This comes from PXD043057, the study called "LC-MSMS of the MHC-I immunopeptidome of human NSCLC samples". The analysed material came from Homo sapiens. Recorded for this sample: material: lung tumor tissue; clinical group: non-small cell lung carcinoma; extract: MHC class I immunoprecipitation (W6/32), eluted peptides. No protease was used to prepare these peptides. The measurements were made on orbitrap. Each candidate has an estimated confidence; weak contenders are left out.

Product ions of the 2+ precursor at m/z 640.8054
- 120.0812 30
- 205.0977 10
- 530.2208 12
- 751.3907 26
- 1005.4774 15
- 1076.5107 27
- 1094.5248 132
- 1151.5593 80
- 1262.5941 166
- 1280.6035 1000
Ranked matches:
* EERDGVRFSW (confidence 0.90)
Error: +1.3 ppm; Backbone bonds with an ion: 3 of 9; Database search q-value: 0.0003; Precursor neutral mass: 1279.596 Da; Order not fixed by the main ion series: E2-D4, G5-S9
Peak annotations:
| m/z | ion |
|---|---|
| 120.0812 | Imm-F |
| 205.0977 | y1 |
| 530.2208 | b4 |
| 751.3907 | y6 |
| 1076.5107 | b9 |
| 1151.5593 | y9 |
| 1280.6035 | p |